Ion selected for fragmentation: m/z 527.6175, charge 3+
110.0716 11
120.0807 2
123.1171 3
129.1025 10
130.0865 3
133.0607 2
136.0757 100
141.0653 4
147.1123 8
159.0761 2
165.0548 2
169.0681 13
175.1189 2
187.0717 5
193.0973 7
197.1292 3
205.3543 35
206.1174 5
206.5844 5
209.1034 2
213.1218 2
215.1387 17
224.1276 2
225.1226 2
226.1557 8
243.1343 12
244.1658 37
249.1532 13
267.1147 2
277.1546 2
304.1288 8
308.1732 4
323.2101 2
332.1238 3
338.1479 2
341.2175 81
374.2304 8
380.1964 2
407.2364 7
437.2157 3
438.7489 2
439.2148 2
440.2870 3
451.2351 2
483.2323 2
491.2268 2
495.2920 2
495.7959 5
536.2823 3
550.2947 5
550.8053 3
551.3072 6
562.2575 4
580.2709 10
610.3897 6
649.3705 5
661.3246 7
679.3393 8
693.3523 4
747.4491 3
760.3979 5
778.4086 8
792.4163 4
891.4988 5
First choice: EGYLEIEHAVVPPK, 99%
Molecular formula: C73H113N17O22 | Calculated monoisotopic mass: 1579.8246 Da | Precursor error: +3.8 ppm | Matched intensity: 65% | Bond coverage: 9 of 13 | Order not fixed by the main ion series: E1-G2, Y3-E5, A9-V10
Peak labels: imm. Y 136.0757, y3+ 341.2175, y2+ 244.1658, internal-LE-CO 215.1387, internal-LE 243.1343, imm. H 110.0716, y1-H2O+ 129.1025, y7++ 374.2304, y1+ 147.1123, y2-H2O+ 226.1557, internal-HAVV 407.2364, y6+ 610.3897, y10-NH3++ 551.3072, b2+ 187.0717, internal-HAV 308.1732, y1-NH3+ 130.0865, internal-VP 197.1292, y10-H2O++ 550.8053, y7+ 747.4491, y4+ 440.2870, internal-EHAV 437.2157, b3-H2O+ 332.1238, y3-H2O+ 323.2101, internal-HA 209.1034, y9++ 495.2920, a2+ 159.0761, internal-LE-H2O 225.1226, internal-EHA 338.1479, y8++ 438.7489, internal-YL 277.1546

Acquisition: The sample under study is from Pyrococcus furiosus. His-tag pulldown on MagneHis beads from lysed cells, acetone precipitation, SDS-PAGE with 23 gel slices, in-gel trypsin digestion, C18 nanoLC, Q Exactive HF DDA Top30; Mascot-merged results per lane. Sample details: strain: HisOnly; material: His-tag affinity eluate from cell lysate; genotype: plasmid expressing 6xHis-tag only; treatment: pulldown bait: His-tag only (control); time: 12 hours growth; medium: half-strength SME with yeast extract, peptone, pyruvate; setting: 95 °C, anaerobic. Enzymatic digestion was performed using trypsin. Tandem mass spectra were obtained on Q Exactive HF.